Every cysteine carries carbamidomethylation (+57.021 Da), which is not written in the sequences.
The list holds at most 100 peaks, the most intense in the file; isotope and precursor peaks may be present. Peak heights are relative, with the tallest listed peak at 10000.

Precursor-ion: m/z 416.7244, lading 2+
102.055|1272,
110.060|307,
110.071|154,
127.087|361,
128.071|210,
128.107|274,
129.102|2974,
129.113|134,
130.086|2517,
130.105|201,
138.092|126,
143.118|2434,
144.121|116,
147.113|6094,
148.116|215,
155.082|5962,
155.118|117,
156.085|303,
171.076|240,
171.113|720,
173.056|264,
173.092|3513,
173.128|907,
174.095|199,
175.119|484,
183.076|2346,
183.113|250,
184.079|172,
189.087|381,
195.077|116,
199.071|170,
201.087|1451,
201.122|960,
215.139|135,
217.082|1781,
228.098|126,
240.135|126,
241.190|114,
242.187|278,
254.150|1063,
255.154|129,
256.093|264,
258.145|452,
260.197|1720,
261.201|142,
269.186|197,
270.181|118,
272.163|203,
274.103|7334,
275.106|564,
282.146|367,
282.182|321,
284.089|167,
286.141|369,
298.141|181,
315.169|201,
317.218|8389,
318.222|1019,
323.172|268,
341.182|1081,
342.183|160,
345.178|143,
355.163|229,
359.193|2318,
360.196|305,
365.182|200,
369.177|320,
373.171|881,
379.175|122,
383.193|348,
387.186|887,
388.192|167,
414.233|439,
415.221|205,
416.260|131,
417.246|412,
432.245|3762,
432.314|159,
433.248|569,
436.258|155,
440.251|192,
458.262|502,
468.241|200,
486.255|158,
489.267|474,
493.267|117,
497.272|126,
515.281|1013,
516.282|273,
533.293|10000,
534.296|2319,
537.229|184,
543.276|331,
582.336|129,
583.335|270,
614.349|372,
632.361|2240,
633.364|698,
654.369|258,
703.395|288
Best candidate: EAVTDGLK
Confidence: secure
PTMs: none
Chemical formula: C35H61N9O14
Calculated mass: 831.4338 Da
Share of listed intensity explained: 78%
Neutral mass: 831.434 Da
Stretches of unproven order: none
Identified fragments: a1 = 102.055, y1-H2O = 129.102, y1-NH3 = 130.086, y1-H2O isotope = 130.105, int(AV-CO) = 143.118, int(AV-CO) isotope = 144.121, y1 = 147.113, y1 isotope = 148.116, int(AV) = 171.113, int(DG) = 173.056, a2 = 173.092, int(VT-CO) = 173.128, a2 isotope = 174.095, b2-H2O = 183.076, int(VT-H2O) = 183.113, b2-H2O isotope = 184.079, int(TD-CO) = 189.087, int(TD-H2O) = 199.071, b2 = 201.087, int(VT) = 201.122, int(TD) = 217.082, y2-H2O = 242.187, int(TDG-H2O) = 256.093, y5-H2O²⁺ = 258.145, y2 = 260.197, y2 isotope = 261.201, a3 = 272.163, int(TDG) = 274.103, int(TDG) isotope = 275.106, b3-H2O = 282.146, int(DGL) = 286.141, y3 = 317.218, y3 isotope = 318.222, int(VTDG) = 373.171, b4-H2O = 383.193, int(AVTD) = 387.186, int(AVTD) isotope = 388.192, y4-H2O = 414.233, y4 = 432.245, y4 isotope = 433.248, y5-H2O = 515.281, y5-H2O isotope = 516.282, y5 = 533.293, y5 isotope = 534.296, y6-H2O = 614.349, y6 = 632.361, y6 isotope = 633.364, y7 = 703.395

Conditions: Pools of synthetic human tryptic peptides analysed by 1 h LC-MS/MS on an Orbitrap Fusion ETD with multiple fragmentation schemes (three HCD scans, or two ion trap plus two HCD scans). Sample conditions: run type: standard. Acquired with HCD fragmentation. Origin: chemical peptide synthesis.